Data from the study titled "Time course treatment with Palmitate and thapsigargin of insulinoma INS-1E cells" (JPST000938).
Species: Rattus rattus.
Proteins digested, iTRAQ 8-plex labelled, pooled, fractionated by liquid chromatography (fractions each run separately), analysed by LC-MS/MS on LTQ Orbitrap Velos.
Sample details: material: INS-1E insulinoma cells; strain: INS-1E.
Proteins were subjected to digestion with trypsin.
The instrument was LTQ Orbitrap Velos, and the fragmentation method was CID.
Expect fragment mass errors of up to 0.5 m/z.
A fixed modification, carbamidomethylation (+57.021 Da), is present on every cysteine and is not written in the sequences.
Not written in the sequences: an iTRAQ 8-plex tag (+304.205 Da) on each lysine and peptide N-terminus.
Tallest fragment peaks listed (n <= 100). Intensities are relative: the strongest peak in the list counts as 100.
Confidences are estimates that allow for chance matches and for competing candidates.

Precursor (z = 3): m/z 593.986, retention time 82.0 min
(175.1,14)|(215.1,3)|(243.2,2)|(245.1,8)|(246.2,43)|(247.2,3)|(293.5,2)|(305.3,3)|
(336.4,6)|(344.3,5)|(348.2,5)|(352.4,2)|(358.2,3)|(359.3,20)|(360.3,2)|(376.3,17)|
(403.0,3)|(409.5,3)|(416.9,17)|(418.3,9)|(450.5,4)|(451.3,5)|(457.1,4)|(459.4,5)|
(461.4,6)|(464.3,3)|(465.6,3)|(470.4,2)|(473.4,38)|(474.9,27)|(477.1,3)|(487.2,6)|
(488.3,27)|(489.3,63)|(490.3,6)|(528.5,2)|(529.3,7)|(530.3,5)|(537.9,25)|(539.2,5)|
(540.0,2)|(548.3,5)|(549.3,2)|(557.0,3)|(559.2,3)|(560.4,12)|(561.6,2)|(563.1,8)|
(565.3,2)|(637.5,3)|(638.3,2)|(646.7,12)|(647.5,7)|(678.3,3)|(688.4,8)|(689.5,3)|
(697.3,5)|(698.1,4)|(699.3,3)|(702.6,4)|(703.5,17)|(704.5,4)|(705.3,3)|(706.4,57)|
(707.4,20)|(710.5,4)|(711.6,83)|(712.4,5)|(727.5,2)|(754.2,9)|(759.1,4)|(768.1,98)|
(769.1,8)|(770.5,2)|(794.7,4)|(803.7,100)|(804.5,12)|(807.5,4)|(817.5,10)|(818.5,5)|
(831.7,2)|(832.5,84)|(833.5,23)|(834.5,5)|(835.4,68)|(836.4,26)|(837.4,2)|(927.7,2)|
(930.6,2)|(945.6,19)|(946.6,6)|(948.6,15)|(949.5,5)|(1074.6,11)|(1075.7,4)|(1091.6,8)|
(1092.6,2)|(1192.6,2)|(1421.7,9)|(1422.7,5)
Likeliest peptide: ALVDELEW[Dioxidation]EIAR
How sure: 90%
Mods: dioxidation on W8
Intensity explained: 81%
Protein match: Canopy FGF signaling regulator 2 (Cnpy2, F7F9V5)
Residues: 33-44
Peak annotations: 175.1 = y1, 246.2 = y2, 359.3 = y3, 488.3 = y4, 706.4 = y5, 835.4 = y6, 418.3 = y6 2+, 948.6 = y7, 474.9 = y7 2+, 1192.6 = y9, 376.3 = b1, 489.3 = b2, 703.5 = b4, 832.5 = b5, 416.9 = b5 2+, 945.6 = b6, 473.4 = b6 2+, 1074.6 = b7, 537.9 = b7 2+, 1421.7 = b9, 711.6 = b9 2+, 768.1 = b10 2+, 803.7 = b11 2+, 470.4 = y4-H2O, 688.4 = y5-H2O, 817.5 = y6-H2O, 930.6 = y7-H2O, 461.4 = a2, 560.4 = a3, 646.7 = b8 2+ or y10 2+, 360.3 = y3 13C, 490.3 = b2 13C, 689.5 = y5-H2O 13C, 704.5 = b4 13C, 707.4 = y5 13C, 818.5 = y6-H2O 13C, 833.5 = b5 13C, 836.4 = y6 13C, 946.6 = b6 13C, 949.5 = y7 13C, 1075.7 = b7 13C, 1422.7 = b9 13C